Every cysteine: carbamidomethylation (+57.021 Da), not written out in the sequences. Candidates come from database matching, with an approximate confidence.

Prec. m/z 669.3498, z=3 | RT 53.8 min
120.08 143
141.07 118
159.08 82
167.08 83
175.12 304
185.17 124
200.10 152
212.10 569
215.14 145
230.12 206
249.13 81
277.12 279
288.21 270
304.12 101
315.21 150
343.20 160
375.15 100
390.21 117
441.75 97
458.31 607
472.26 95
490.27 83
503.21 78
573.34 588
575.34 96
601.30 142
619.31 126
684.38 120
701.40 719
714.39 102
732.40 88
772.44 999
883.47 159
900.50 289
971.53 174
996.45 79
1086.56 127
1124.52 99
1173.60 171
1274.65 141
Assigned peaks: 175.12 is y1 +R; 288.21 is y2 +I; 458.31 is y4 +GI; 573.34 is y5 +D; 701.40 is y6 +Q; 772.44 is y7 +A; 900.50 is y8 +Q; 971.53 is y9 +A; 1086.56 is y10 +D; 1173.60 is y11 +S; 1274.65 is y12 +T; 159.08 is b2 +GT; 230.12 is b3 +A; 343.20 is b4 +L; 490.27 is b5 +F; 619.31 is b6 +E; 732.40 is b7 +I; 684.38 is y6-NH3; 883.47 is y8-NH3; 441.75 is y8-H2O++; 141.07 is b2-H2O; 212.10 is b3-H2O; 472.26 is b5-H2O; 601.30 is b6-H2O; 714.39 is b7-H2O; 315.21 is a4; 200.10 is internal AQ; 215.14 is internal IT; 249.13 is internal FE-CO; 277.12 is internal FE; 304.12 is internal TSD; 375.15 is internal TSDA; 390.21 is internal LFE; 120.08 is imm F
Proposed peptides:
  GTALFEITSDAQAQDGIIR	0.99
Chemical formula: C86H140N24O31; Calculated mass: 2005.0116 Da; Error: +7.9 ppm; Share of listed intensity explained: 93%; Backbone bonds with an ion: 16 of 18; From protein: Cadherin-8 (CDH8, P55286); Taxon: Homo sapiens; Order taken from the database: G1-T2, G16-I17

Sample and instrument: Derived from Homo sapiens. Ion dissociation was performed by HCD.